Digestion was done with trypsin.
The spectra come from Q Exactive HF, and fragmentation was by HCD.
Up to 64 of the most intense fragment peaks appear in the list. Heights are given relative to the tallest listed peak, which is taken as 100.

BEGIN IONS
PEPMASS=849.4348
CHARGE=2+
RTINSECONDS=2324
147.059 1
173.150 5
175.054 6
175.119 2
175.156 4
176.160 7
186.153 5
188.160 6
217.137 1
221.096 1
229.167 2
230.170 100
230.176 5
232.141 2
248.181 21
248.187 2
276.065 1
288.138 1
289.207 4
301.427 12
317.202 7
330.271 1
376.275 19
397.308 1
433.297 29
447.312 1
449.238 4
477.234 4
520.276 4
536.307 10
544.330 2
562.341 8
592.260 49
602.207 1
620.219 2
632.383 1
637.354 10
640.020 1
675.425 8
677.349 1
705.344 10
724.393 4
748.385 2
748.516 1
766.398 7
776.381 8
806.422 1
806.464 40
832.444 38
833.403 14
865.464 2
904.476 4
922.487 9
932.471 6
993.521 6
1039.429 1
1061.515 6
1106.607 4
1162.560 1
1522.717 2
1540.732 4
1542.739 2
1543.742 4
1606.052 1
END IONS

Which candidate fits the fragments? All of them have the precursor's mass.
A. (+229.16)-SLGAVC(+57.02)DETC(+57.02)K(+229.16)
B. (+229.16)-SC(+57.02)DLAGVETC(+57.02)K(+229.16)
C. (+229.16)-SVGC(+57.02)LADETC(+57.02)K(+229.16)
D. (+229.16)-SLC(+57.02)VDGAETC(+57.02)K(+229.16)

Option B.

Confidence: confident, 99%
Labelled peaks: 230.170 intact tag, 289.207 a1, 317.202 b1, 376.275 y1, 449.238 a2, 477.234 b2, 536.307 y2, 592.260 b3, 637.354 y3, 677.349 a4, 705.344 b4, 748.385 y4-H2O, 766.398 y4, 776.381 b5, 833.403 b6, 865.464 y5, 904.476 y6-H2O, 922.487 y6, 932.471 b7, 993.521 y7, 1061.515 b8, 1106.607 y8, 1162.560 b9